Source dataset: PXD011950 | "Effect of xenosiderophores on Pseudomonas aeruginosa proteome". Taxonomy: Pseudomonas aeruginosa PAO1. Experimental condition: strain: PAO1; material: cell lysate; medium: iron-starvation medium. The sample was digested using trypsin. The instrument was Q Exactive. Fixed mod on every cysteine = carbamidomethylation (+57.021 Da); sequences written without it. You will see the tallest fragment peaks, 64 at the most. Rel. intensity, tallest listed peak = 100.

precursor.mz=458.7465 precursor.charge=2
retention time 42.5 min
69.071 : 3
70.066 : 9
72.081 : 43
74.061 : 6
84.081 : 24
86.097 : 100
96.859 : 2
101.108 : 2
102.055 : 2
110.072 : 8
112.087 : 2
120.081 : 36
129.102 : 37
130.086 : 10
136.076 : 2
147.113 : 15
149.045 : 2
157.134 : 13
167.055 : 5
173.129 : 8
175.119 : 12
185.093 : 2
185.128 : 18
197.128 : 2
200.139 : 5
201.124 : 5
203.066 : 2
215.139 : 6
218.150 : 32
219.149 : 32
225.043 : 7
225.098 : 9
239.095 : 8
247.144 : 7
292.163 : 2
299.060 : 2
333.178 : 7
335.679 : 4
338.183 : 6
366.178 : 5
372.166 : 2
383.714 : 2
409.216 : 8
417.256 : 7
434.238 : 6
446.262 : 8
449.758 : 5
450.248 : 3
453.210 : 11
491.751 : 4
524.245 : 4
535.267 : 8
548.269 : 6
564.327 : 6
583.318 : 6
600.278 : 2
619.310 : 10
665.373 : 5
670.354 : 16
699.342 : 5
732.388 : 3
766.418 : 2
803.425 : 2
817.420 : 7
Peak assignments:
* 147.11 = y1 +K
* 218.15 = y2 +A
* 333.18 = y3 +D
* 446.26 = y4 +I
* 583.32 = y5 +H
* 292.16 = y5++
* 670.35 = y6 +S
* 335.68 = y6++
* 817.42 = y7 +F
* 409.22 = y7++
* 247.14 = b2 +VF
* 699.34 = b6
* 129.10 = y1-H2O
* 130.09 = y1-NH3
* 200.14 = y2-H2O
* 201.12 = y2-NH3
* 219.15 = a2
* 225.10 = int. SH
* 338.18 = int. SHI
* 366.18 = int. HID
* 372.17 = int. FSH
* 453.21 = int. SHID
* 72.08 = Imm-V
* 84.08 = Imm-K-NH3
* 86.10 = Imm-L/I
* 101.11 = Imm-K
* 110.07 = Imm-H
* 120.08 = Imm-F
Matches:
- VFSHIDAK [0.99]
Modified residues: none | Chemical formula: C42H65N11O12 | Theoretical neutral mass: 915.4814 Da | Precursor mass error: -3.2 ppm | Intensity explained: 71% | Cleavages seen: 7 of 7 | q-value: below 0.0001 | Residues whose order the peaks leave open: none